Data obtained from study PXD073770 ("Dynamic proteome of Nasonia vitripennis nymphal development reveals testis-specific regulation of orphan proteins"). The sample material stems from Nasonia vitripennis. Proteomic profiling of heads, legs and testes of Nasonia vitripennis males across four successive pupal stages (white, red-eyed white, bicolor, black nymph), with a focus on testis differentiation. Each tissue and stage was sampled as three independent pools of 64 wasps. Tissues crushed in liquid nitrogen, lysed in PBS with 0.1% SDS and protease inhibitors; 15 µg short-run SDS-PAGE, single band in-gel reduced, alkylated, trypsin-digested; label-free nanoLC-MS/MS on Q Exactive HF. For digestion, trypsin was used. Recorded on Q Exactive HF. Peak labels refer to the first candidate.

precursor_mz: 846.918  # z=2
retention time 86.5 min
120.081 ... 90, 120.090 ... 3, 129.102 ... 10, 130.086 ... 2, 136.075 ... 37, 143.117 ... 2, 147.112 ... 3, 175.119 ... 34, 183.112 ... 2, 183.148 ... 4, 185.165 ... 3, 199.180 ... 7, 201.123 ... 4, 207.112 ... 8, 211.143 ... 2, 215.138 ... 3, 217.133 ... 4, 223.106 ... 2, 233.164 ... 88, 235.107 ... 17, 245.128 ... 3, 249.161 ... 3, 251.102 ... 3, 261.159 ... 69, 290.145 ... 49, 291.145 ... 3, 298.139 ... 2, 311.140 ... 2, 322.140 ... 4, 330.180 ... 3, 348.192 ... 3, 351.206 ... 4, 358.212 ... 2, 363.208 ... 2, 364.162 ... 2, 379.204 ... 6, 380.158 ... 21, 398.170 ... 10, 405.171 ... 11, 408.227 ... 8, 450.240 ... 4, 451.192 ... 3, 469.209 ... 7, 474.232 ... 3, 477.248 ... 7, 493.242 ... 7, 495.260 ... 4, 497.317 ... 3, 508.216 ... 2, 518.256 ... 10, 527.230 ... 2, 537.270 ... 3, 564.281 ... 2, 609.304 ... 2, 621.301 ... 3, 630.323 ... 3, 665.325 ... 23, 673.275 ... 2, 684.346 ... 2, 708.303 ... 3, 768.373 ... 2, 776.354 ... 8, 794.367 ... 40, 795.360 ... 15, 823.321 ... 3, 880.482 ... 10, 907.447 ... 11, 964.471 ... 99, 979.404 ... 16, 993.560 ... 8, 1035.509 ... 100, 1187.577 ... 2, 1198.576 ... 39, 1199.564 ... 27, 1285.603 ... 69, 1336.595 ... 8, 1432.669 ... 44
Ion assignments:
120.08	immonium F
136.08	immonium Y
175.12	y1
207.11	internal FS-CO
223.11	internal SY-CO
233.16	a2
235.11	internal FS
251.10	internal SY
261.16	b2
290.15	y2
322.14	internal SYA
330.18	internal LFS-H2O
348.19	internal LFS
380.16	internal FSY-H2O
398.17	internal FSY
405.17	y3
408.23	b3
469.21	internal FSYA
477.25	b4-H2O
495.26	b4
518.26	y4
665.33	y5
768.37	b7-H2O
776.35	y6-H2O
794.37	y6
907.45	y7
964.47	y8
1035.51	y9
1198.58	y10
1285.60	y11
1432.67	y12
Proposed peptide: FLFSYAGIEFIDDR
Confidence: high, 99%
Chemical formula: C81H113N17O23 | Theoretical neutral mass: 1691.8195 Da | Matched intensity: 81% | Backbone bonds with an ion: 12 of 13 | Species: Nasonia vitripennis | Neutral mass: 1691.821 Da